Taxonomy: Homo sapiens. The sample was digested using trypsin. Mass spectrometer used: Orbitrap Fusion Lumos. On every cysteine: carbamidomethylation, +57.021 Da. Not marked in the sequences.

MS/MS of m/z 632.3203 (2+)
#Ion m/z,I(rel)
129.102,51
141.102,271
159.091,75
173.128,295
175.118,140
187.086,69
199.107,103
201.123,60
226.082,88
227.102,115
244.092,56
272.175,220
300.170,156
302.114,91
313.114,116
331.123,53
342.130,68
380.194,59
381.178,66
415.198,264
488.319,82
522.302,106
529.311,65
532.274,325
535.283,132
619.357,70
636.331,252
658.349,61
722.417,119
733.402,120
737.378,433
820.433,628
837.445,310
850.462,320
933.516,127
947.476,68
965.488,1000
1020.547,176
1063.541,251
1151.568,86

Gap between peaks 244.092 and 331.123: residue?
The observed gap, 87.031, agrees with the residue mass of serine (S), 87.032.

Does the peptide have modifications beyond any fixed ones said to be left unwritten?
No modification to report.

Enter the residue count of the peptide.
Residues: 11.

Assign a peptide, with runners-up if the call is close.
ENSISNMSLLR (near certain)

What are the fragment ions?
{"y1": 175.118, "b2-H2O": 226.082, "b2": 244.092, "b3-H2O": 313.114, "b3": 331.123, "y4": 488.319, "y5": 619.357, "y6": 733.402, "y7": 820.433, "y8": 933.516, "y9": 1020.547}
Probable second peptide in the scan: LWDLTTGTTTR [z=2] - b2 300.170, b3 415.198, y5 535.283, y6 636.331, y7 737.378, y8 850.462, y9 965.488, y10 1151.568